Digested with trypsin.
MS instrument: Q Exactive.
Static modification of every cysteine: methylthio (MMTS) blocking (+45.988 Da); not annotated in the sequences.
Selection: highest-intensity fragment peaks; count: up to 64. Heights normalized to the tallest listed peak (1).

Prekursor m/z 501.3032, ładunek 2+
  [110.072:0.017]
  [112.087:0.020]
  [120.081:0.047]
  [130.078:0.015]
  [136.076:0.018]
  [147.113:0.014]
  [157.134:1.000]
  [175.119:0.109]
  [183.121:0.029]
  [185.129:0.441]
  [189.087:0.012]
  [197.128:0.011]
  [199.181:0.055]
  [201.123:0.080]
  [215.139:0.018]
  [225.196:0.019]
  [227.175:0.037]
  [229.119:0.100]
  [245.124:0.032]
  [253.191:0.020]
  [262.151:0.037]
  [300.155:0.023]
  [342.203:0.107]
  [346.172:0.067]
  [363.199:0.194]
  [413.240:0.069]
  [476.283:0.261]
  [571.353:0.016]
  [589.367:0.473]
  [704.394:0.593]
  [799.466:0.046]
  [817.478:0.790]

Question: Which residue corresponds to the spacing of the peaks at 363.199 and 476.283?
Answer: It works out to 113.084, which fits leucine or isoleucine (L/I) (residue mass 113.084).

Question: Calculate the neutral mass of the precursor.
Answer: Neutral mass: 1000.592 Da; formula: (m/z − 1.00728) × 2.

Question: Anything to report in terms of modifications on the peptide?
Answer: No, none.

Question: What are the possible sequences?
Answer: AILDLITSR
Estimated probability: 0.99

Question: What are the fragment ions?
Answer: 157.13: a2; 817.48: y7; 704.39: y6; 589.37: y5; 185.13: b2; 476.28: y4; 363.20: y3; 175.12: y1; 342.20: internal-ILD; 229.12: internal-LD; 201.12: internal-LD-CO; 413.24: b4; 346.17: y3-NH3; 199.18: internal-IL-CO; 799.47: y7-H2O; 262.15: y2; 227.18: internal-IL; 245.12: y2-NH3; 112.09: immonium R-NH3; 215.14: internal-IT; 571.35: y5-H2O; 189.09: internal-TS; 197.13: internal-IT-H2O

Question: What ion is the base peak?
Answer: The ion observed at m/z 157.134 is a2. It represents the first 2 residues (AI), charge 1+, minus CO.